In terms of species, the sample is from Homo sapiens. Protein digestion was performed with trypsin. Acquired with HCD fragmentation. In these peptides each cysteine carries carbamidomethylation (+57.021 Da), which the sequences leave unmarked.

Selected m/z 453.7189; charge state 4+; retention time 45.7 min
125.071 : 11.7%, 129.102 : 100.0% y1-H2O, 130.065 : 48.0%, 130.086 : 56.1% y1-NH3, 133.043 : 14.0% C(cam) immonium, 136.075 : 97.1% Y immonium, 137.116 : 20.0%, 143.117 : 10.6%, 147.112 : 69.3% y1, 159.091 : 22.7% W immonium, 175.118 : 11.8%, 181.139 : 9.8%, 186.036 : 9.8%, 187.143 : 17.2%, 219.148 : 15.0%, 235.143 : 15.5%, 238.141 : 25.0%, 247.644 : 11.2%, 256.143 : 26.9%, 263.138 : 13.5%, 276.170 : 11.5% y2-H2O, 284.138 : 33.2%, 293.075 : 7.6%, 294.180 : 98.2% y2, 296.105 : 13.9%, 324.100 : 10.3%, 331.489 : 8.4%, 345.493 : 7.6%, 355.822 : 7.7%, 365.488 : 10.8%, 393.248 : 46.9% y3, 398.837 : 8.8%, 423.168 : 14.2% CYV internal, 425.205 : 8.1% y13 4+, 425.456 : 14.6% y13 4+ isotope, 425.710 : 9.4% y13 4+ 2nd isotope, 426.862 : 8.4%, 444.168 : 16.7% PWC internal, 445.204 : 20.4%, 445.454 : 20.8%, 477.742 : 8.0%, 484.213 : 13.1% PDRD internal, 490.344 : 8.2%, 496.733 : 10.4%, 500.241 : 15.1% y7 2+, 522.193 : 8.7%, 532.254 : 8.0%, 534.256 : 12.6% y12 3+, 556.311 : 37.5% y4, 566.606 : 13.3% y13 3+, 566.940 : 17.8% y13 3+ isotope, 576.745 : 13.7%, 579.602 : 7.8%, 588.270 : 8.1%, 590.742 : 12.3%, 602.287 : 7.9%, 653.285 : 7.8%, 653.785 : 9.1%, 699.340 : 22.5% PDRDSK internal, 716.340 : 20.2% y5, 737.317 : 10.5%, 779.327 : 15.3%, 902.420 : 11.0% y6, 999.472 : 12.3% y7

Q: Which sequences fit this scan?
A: NPDRDSKPWCYVFK [confident]